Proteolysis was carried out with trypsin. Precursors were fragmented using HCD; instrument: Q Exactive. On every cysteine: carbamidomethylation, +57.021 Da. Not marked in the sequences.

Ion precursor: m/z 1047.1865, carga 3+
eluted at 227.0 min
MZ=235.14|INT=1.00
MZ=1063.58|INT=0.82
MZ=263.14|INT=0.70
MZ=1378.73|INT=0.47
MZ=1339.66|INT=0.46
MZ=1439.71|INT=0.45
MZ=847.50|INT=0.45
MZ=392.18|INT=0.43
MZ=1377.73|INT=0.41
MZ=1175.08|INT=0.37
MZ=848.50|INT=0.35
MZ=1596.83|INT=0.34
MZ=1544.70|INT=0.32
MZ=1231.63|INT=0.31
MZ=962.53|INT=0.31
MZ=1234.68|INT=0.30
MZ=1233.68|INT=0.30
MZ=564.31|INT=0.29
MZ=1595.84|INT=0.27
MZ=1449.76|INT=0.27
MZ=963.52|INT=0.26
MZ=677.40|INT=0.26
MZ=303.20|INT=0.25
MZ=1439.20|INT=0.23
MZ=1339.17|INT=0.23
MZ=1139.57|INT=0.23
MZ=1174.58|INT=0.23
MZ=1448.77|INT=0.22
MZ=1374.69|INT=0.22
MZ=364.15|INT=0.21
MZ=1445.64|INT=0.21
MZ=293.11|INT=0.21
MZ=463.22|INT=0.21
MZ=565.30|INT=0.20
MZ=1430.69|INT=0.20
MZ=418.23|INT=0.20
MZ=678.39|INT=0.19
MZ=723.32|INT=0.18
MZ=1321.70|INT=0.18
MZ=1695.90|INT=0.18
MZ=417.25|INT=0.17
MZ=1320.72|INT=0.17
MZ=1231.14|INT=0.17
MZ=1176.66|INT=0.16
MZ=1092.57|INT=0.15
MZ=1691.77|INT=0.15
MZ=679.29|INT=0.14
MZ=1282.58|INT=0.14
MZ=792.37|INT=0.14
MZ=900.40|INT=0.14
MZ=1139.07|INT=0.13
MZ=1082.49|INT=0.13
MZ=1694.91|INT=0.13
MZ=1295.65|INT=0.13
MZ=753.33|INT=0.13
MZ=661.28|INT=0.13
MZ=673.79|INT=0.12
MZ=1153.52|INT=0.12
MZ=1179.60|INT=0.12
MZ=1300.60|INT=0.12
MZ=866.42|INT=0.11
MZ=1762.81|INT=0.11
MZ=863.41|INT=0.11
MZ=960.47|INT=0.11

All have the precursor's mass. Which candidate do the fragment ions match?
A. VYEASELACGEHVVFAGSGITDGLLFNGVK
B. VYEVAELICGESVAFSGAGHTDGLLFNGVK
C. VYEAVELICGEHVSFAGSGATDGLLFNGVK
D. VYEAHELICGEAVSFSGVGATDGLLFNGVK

Which one? A, VYEASELACGEHVVFAGSGITDGLLFNGVK.

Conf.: very strong, 99%
Explained peaks:
- a2+, 235.14
- y10+, 1063.58
- b2+, 263.14
- y14+ isotope, 1378.73
- y26++ isotope, 1339.66
- y28++ isotope, 1439.71
- y8+, 847.50
- b3+, 392.18
- y14+, 1377.73
- y23++ isotope, 1175.08
- b14+, 1544.70
- y9+, 962.53
- y12+ isotope, 1234.68
- y12+, 1233.68
- y5+, 564.31
- y16+, 1595.84
- y15+ isotope, 1449.76
- y6+, 677.40
- y3+, 303.20
- y28++, 1439.20
- y26++, 1339.17
- y22++ isotope, 1139.57
- y23++, 1174.58
- y15+, 1448.77
- y27++, 1374.69
- int YEA, 364.15
- b13+, 1445.64
- int YE, 293.11
- b4+, 463.22
- y28-NH3++, 1430.69
- b13++, 723.32
- y17+ isotope, 1695.90
- y4+, 417.25
- y13+, 1320.72
- y24++, 1231.14
- y11+, 1176.66
- b15+, 1691.77
- b6+, 679.29
- b7+, 792.37
- y22++, 1139.07
- y17+, 1694.91
- y25++, 1295.65
- b6-H2O+, 661.28
- b12++, 673.79
- b16+, 1762.81
- b8+, 863.41